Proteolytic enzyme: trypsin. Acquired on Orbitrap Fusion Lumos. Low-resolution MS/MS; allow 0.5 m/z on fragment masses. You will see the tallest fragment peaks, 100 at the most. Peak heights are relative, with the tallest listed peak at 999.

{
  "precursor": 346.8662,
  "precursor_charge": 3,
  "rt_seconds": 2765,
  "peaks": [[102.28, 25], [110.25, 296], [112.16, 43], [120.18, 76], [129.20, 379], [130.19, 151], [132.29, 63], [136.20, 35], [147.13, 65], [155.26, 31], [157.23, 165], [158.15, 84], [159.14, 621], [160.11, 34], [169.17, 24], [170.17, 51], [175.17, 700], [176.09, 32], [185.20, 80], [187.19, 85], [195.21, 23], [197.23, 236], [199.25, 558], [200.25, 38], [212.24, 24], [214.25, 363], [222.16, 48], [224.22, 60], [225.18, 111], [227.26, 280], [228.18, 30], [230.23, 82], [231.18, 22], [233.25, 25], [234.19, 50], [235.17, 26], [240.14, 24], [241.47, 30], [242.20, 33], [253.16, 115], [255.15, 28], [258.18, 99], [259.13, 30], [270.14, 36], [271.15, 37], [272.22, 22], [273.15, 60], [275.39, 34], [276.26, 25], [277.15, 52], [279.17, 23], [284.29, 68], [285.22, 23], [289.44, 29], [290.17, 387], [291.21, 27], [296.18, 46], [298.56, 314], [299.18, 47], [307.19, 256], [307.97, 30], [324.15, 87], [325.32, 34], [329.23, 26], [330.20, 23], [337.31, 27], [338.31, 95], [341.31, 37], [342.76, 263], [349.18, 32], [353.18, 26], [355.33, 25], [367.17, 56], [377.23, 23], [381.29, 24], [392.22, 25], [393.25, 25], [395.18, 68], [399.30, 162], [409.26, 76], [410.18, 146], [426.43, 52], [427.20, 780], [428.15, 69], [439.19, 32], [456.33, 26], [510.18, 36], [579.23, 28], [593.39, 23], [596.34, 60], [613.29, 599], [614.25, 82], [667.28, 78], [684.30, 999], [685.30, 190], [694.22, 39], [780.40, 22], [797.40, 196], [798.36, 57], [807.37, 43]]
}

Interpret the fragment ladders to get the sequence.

With m/z 346.8662 and charge 3+, the precursor has a neutral mass of 1037.577 Da.

y series | from C-terminus | start H2O + H+ (19.018):
y1 175.17: +156.15 = R
y2 290.17: +115.00 = D
y3 427.20: +137.03 = H
y4 613.29: +186.09 = W
y5 684.30: +71.01 = A
y6 797.40: +113.10 = L/I
Last y ion to whole peptide (MH+): 241.18 = a mass that would fit K/Q + L/I

In the b series, reading runs from the N-terminus and begins at a proton (1.007):
b2 242.20: +241.19 = a mass that would fit K/Q + L/I
b3 355.33: +113.13 = L/I

What the steps support is [241.19 Da]LAWHDR; they leave the rest open. Read L as L or I.

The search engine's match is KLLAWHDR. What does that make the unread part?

241.19 Da is KL, whose residues add up to 241.179.
The peptide's calculated mass is 1037.577 Da.

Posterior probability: 99%
Explained peaks: y1 175.17, y2 290.17, y3 427.20, y4 613.29, y5 684.30, y5++ 342.76, y6 797.40, y6++ 399.30, b2 242.20, b3 355.33, y3-NH3 410.18, b2-H2O 224.22, b2-NH3 225.18, b3-H2O 337.31, b3-NH3 338.31, y4++ or b5++ 307.19, imm W 159.14, y3 iso1 428.15, y4 iso1 614.25, y5 iso1 685.30, y6 iso1 798.36